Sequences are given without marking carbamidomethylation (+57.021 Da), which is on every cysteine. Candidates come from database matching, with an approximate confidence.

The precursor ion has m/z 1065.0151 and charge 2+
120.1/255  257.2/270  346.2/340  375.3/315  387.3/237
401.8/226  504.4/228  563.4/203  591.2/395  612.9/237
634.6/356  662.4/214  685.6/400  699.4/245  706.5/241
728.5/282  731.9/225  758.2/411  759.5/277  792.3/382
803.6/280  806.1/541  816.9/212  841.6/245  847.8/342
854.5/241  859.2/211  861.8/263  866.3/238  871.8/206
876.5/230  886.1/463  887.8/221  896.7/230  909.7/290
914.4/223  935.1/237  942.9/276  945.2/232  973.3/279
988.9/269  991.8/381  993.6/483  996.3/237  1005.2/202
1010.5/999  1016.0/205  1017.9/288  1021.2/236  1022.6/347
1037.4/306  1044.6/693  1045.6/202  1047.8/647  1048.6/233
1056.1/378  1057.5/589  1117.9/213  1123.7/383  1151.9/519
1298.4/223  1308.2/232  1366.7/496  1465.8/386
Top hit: STINTM[Oxidation]VDQLNSFASEVTR
How sure: 0.99
Close rivals: none
Formula: C88H145N25O34S
Calculated mass: 2128.0106 Da
Precursor mass error: +2.3 ppm
Cleavages seen: 8 of 18
Precursor neutral mass: 2128.016 Da
Ion assignments: 375.3 = y3, 504.4 = y4, 591.2 = y5, 662.4 = y6, 1010.5 = y9, 1123.7 = y10, 1366.7 = y12, 1465.8 = y13, 1056.1 = precursor-H2O++, 120.1 = immonium F

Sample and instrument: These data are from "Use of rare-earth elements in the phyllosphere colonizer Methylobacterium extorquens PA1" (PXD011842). Organism(s): Methylorubrum extorquens PA1. Conditions of this sample: strain: PA1; material: bacterial cells; setting: in planta (Arabidopsis thaliana phyllosphere). The digestion used trypsin. Setup: Orbitrap Fusion, HCD. Expect fragment mass errors of up to 0.5 m/z.